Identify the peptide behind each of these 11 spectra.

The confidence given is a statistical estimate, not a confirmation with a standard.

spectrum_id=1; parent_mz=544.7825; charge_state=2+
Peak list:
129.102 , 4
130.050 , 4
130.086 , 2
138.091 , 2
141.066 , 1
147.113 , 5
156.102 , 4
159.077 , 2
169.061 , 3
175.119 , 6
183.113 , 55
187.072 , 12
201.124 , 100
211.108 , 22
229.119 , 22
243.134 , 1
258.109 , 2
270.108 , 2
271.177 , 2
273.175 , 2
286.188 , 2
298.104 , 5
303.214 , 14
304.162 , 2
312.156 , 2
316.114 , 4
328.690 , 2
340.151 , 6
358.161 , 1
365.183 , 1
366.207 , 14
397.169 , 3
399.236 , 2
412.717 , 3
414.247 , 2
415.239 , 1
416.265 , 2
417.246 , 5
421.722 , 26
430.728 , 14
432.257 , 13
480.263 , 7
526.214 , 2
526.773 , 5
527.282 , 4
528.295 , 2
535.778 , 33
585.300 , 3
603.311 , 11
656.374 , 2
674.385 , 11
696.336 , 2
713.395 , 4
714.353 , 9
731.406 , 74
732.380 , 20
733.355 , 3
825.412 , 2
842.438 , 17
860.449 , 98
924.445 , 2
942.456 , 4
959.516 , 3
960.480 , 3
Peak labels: 147.113 y1; 303.214 y2; 432.257 y3; 273.175 y4 2+; 674.385 y5; 731.406 y6; 366.207 y6 2+; 860.449 y7; 430.728 y7 2+; 959.516 y8; 480.263 y8 2+; 229.119 b2; 358.161 b3; 942.456 b8; 129.102 y1-H2O; 130.086 y1-NH3; 286.188 y2-NH3; 414.247 y3-H2O; 656.374 y5-H2O; 328.690 y5-H2O 2+; 713.395 y6-H2O; 842.438 y7-H2O; 421.722 y7-H2O 2+; 211.108 b2-H2O; 340.151 b3-H2O; 397.169 b4-H2O; 526.214 b5-H2O; 924.445 b8-H2O; 201.124 a2; 535.778 parent-H2O 2+; 159.077 internal-EG-CO; 169.061 internal-EG-H2O; 187.072 internal-EG; 243.134 internal-EL; 298.104 internal-EGE-H2O; 316.114 internal-EGE; 399.236 internal-LER
Best match: EVEGELERK
How sure: near certain
Matched intensity: 77%
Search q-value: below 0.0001
Protein: Laminin subunit gamma-2 (LAMC2, Q13753)
Location: 1055-1063
Order taken from the database: none

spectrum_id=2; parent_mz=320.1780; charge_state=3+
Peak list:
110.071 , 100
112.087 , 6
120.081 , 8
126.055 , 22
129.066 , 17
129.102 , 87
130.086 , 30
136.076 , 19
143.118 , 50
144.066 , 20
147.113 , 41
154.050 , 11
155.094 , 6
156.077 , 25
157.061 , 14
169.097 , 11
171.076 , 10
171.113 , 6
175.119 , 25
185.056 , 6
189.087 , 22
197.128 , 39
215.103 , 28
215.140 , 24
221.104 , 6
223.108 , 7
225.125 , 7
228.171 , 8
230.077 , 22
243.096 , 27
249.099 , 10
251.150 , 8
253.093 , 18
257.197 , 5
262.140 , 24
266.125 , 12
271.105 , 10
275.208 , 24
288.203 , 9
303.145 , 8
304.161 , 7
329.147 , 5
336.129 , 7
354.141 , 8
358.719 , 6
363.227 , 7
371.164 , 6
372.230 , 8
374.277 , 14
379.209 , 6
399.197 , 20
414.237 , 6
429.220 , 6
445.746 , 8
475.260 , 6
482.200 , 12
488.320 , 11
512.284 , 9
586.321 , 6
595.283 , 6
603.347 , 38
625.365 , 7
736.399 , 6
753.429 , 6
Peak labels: 175.119 y1; 603.347 y5; 358.719 y6 2+; 243.096 b2; 586.321 y5-NH3; 414.237 y7-H2O 2+; 215.103 a2; 112.087 Imm-R-NH3
Best match: (ac)-AELTVEVR
How sure: very likely
Matched intensity: 13%
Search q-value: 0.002
Protein: RNA-binding protein FXR1 (FXR1, P51114)
Location: 2-9
Order taken from the database: A1-E2, T4-V7

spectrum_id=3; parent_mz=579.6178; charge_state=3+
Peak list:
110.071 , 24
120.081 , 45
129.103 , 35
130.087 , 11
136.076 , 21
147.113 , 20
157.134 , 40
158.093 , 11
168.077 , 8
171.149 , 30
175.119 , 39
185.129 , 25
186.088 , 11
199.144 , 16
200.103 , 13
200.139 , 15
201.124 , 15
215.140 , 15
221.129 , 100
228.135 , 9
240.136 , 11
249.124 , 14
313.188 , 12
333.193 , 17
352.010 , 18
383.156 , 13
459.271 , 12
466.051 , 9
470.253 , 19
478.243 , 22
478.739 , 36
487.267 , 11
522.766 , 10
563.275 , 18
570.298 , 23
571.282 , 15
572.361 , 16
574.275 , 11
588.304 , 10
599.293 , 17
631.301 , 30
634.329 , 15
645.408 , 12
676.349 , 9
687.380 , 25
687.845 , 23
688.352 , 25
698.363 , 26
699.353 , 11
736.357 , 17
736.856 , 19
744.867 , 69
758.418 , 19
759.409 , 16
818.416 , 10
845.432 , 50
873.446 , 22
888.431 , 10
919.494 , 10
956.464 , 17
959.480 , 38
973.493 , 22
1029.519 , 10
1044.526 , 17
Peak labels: 175.119 y1; 588.304 y4; 574.275 y9 2+; 631.301 y10 2+; 687.845 y11 2+; 744.867 y12 2+; 249.124 b2; 158.093 y1-NH3; 571.282 y4-NH3; 736.357 y12-NH3 2+; 221.129 a2; 120.081 Imm-F; 688.352 y11 2+ 13C; 736.856 y12-NH3 2+ 13C
Best match: TFNLNTTEVEPC(cam)RR
How sure: very likely
Matched intensity: 32%
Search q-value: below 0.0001
Protein: Laminin subunit alpha-3 (LAMA3, Q16787)
Location: 2580-2593
Order taken from the database: T1-F2, T6-E10, P11-R13

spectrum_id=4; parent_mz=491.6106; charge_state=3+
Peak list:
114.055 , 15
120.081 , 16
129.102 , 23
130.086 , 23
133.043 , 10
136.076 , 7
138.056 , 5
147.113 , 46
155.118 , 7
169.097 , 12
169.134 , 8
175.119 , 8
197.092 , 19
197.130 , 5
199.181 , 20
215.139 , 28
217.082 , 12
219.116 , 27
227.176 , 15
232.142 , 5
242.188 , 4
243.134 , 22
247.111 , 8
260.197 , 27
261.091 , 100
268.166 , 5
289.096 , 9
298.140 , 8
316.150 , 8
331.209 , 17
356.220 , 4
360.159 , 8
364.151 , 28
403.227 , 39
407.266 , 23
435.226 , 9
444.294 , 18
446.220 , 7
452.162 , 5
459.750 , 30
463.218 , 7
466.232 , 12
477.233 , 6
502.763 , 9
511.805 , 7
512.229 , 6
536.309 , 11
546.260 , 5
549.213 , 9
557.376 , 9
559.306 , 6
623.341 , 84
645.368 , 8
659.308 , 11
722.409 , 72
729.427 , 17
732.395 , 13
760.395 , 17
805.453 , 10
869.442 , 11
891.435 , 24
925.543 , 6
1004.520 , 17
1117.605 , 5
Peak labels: 147.113 y1; 645.368 y5; 760.395 y6; 891.435 y7; 446.220 y7 2+; 1004.520 y8; 502.763 y8 2+; 1117.605 y9; 559.306 y9 2+; 243.134 b2; 356.220 b3; 129.102 y1-H2O; 130.086 y1-NH3; 215.139 a2; 360.159 internal-LMD
Best match: LELLLMDNLRDK
How sure: near certain
Matched intensity: 23%
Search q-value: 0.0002
Protein: Integrin alpha-3 (ITGA3, P26006)
Location: 553-564
Order taken from the database: L1-E2, N8-D11

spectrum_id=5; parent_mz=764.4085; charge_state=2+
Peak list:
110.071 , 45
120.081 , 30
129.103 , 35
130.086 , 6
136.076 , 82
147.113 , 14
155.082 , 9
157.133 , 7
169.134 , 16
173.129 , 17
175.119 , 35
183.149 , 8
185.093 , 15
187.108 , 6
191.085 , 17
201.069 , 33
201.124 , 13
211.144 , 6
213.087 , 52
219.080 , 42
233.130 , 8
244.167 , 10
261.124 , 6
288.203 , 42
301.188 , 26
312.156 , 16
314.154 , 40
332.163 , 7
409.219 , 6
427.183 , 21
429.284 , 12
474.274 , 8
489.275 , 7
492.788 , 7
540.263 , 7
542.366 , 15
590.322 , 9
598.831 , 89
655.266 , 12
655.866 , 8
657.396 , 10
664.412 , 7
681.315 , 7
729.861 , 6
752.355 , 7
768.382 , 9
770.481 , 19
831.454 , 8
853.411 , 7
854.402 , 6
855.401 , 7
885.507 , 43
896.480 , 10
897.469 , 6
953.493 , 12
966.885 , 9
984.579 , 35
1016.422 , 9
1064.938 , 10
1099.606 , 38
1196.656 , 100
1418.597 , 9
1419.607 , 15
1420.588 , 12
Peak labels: 147.113 y1; 244.167 y2; 301.188 y3; 429.284 y4; 542.366 y5; 657.396 y6; 770.481 y7; 885.507 y8; 984.579 y9; 492.788 y9 2+; 1099.606 y10; 1196.656 y11; 598.831 y11 2+; 219.080 b2; 332.163 b3; 129.103 y1-H2O; 130.086 y1-NH3; 590.322 y11-NH3 2+; 201.069 b2-H2O; 314.154 b3-H2O; 853.411 b8-H2O; 191.085 a2; 155.082 internal-GP; 173.129 internal-SL-CO; 183.149 internal-LP-CO; 185.093 internal-PD-CO; 201.124 internal-SL; 211.144 internal-LP; 213.087 internal-PD; 312.156 internal-PDV; 427.183 internal-PDVD
Best match: MSLPDVDLDLKGPK
How sure: near certain
Matched intensity: 62%
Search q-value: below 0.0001
Protein: Neuroblast differentiation-associated protein AHNAK (AHNAK, Q09666)
Location: 1067-1080
Order taken from the database: M1-S2

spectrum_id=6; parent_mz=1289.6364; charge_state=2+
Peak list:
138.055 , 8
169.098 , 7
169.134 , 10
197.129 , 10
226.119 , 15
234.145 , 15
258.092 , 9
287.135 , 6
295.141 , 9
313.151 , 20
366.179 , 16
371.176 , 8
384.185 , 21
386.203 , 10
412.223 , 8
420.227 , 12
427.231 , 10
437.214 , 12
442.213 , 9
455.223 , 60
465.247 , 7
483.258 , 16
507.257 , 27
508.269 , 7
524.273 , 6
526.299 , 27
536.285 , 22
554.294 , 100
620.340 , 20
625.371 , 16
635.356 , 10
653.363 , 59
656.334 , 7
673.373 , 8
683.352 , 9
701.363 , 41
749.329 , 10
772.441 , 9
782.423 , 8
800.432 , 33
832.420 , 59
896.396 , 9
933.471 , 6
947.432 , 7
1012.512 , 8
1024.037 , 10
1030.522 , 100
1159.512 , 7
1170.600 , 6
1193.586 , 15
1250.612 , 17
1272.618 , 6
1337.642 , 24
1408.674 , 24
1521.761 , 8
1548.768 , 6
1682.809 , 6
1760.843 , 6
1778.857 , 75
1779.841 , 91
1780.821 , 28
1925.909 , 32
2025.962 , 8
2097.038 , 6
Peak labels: 234.145 y2; 420.227 y3; 507.257 y4; 620.340 y5; 832.420 y7; 933.471 y8; 1030.522 y9; 1193.586 y10; 1250.612 y11; 1337.642 y12; 1408.674 y13; 1521.761 y14; 1778.857 y16; 1925.909 y17; 197.129 b2; 412.223 b5; 483.258 b6; 554.294 b7; 653.363 b8; 800.432 b9; 1170.600 b12; 1548.768 b16; 1012.512 y9-H2O; 1760.843 y16-H2O; 465.247 b6-H2O; 536.285 b7-H2O; 635.356 b8-H2O; 782.423 b9-H2O; 169.134 a2; 526.299 a7; 625.371 a8; 772.441 a9; 169.098 internal-PA; 226.119 internal-PAG; 258.092 internal-PC(cam); 287.135 internal-AGSA; 313.151 internal-PAGS; 371.176 internal-PC(cam)I; 384.185 internal-PAGSA; 442.213 internal-PC(cam)IA; 455.223 internal-PAGSAA; 524.273 internal-PTPDI
Best match: VPAGSAAVFPC(cam)IASGYPTPDISWSK
How sure: near certain
Matched intensity: 75%
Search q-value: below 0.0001
Protein: Basement membrane-specific heparan sulfate proteoglycan core protein (HSPG2, P98160)
Location: 3586-3610
Order taken from the database: V1-P2, A3-S5, P10-C11, P19-D20, S24-K25

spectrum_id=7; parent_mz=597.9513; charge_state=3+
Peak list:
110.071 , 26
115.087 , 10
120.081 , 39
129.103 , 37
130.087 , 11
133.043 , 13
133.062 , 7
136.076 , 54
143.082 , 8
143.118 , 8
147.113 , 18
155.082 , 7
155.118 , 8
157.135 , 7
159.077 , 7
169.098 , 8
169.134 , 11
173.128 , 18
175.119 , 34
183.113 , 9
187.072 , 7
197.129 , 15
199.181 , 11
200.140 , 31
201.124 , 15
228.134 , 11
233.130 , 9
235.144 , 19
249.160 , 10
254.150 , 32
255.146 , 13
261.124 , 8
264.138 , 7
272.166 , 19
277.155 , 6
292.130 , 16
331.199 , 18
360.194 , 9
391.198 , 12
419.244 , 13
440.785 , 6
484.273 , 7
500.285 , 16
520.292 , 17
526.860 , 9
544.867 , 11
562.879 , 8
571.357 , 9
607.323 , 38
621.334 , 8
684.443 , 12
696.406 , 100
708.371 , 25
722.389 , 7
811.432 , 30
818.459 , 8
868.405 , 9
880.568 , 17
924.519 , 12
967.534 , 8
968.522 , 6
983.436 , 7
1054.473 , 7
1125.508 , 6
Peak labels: 175.119 y1; 419.244 y3; 520.292 y4; 607.323 y5; 708.371 y6; 868.405 y7; 983.436 y8; 1054.473 y9; 1125.508 y10; 391.198 b3; 255.146 y2-NH3; 235.144 a2; 120.081 Imm-F; 133.043 Imm-C(cam); 136.076 Imm-Y
Best match: VYQYLAADC(cam)TSTFPR
How sure: near certain
Matched intensity: 31%
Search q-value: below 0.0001
Protein: Laminin subunit beta-3 (LAMB3, Q13751)
Location: 145-159
Order taken from the database: V1-Q3, Y4-L5, F13-P14

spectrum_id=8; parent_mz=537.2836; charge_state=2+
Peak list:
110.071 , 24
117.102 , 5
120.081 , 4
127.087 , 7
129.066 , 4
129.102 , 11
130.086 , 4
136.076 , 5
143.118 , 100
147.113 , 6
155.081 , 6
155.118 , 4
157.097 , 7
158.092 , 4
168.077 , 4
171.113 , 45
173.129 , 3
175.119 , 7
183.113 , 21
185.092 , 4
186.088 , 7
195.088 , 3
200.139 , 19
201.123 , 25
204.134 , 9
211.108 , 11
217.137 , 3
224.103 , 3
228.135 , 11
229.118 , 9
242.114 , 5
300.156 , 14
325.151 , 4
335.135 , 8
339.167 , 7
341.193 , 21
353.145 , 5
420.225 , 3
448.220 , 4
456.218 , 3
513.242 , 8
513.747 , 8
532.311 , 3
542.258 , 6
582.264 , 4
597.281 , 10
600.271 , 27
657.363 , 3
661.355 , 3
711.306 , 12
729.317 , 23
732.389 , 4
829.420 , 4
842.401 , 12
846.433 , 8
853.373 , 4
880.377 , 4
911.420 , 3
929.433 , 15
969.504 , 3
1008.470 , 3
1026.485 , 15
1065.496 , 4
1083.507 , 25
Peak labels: 147.113 y1; 532.311 y5; 661.355 y6; 732.389 y7; 846.433 y8; 228.135 b2; 542.258 b5; 129.102 y1-H2O; 130.086 y1-NH3; 211.108 b2-NH3; 325.151 b3-NH3; 200.139 a2
Best match: NLNAELNASK
How sure: very likely
Matched intensity: 14%
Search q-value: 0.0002
Protein: Isoform 3 of Dystonin (DST, Q03001-3)
Location: 1683-1692
Order taken from the database: N1-L2, L6-S9

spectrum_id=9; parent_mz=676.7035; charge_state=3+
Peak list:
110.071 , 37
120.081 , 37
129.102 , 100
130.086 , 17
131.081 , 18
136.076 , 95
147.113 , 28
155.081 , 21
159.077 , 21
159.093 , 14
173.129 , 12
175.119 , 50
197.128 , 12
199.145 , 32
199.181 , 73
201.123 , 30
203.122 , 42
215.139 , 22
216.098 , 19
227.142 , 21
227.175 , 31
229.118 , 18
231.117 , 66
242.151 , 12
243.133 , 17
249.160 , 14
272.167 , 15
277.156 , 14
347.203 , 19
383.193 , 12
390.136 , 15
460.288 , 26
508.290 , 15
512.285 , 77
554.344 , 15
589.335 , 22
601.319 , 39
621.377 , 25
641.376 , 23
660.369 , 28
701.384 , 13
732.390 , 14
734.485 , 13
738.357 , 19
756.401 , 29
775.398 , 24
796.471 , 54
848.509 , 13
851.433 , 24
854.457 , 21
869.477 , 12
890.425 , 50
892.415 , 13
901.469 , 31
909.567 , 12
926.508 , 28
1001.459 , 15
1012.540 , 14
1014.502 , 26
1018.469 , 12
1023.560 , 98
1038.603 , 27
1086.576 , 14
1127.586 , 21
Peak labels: 147.113 y1; 601.319 y5; 1086.576 y9; 901.469 y15 2+; 227.175 b2; 129.102 y1-H2O; 130.086 y1-NH3; 1038.603 b9-NH3; 199.181 a2
Best match: IIMEEVVKLEKDPDLEK
How sure: very likely
Matched intensity: 20%
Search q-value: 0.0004
Protein: Envoplakin (EVPL, Q92817)
Location: 1460-1476
Order taken from the database: M3-K8, L9-D12, P13-E16

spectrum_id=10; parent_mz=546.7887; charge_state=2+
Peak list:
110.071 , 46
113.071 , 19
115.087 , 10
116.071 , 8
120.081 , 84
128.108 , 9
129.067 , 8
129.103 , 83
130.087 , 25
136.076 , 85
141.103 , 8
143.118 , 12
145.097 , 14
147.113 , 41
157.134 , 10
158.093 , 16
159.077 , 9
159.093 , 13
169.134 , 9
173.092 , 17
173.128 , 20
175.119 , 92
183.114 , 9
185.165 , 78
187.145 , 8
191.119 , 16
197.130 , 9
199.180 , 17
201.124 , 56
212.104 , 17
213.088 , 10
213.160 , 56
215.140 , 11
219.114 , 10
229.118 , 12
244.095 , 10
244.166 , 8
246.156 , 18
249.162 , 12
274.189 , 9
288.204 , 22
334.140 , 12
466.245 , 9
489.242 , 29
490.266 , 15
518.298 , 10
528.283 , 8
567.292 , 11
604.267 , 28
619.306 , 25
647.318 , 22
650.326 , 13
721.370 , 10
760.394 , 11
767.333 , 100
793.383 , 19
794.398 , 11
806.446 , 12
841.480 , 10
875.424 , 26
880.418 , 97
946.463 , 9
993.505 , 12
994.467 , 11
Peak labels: 175.119 y1; 246.156 y2; 489.242 y4; 604.267 y5; 767.333 y6; 880.418 y7; 993.505 y8; 213.160 b2; 158.093 y1-NH3; 185.165 a2; 136.076 Imm-Y
Best match: VLIYDNEAR
How sure: near certain
Matched intensity: 40%
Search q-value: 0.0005
Protein: Citron Rho-interacting kinase (CIT, O14578)
Location: 1475-1483
Order taken from the database: N6-E7

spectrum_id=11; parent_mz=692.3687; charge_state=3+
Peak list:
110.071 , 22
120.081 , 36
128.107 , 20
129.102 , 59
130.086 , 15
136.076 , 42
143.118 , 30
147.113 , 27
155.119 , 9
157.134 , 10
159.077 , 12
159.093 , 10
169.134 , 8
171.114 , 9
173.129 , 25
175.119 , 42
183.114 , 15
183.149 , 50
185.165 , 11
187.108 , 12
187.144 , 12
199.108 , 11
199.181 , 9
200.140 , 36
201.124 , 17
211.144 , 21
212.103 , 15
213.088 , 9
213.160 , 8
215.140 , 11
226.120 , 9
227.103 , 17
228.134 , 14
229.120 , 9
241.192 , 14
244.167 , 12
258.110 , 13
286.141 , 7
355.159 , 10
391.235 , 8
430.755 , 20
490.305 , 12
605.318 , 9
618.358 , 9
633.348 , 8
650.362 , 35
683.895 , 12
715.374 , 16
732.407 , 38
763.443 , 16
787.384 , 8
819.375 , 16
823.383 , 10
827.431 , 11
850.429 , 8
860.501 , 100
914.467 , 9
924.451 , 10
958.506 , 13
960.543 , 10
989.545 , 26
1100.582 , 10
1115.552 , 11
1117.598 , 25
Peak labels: 175.119 y1; 650.362 y5; 763.443 y6; 860.501 y7; 430.755 y7 2+; 989.545 y8; 1117.598 y9; 391.235 b3; 490.305 b4; 618.358 b5; 732.407 b6; 958.506 b8; 1100.582 y9-NH3; 715.374 b6-NH3; 120.081 Imm-F; 136.076 Imm-Y
Best match: KYVVQNPEQEPLSQFLR
How sure: near certain
Matched intensity: 38%
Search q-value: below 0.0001
Protein: Protein POF1B (POF1B, Q8WVV4)
Location: 138-154
Order taken from the database: K1-V3, P7-E8, S13-L16

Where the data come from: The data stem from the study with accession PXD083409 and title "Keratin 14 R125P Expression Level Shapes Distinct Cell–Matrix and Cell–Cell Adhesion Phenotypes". In terms of species, the sample is from Homo sapiens. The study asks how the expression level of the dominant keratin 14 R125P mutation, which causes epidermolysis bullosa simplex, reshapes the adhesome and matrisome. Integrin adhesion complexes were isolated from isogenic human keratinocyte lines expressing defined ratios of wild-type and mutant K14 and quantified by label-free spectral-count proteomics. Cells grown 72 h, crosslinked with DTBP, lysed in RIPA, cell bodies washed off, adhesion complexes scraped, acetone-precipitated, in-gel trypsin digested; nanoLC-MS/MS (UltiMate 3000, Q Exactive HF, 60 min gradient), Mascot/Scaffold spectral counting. Digested with trypsin. Acquisition instrument: Q Exactive HF.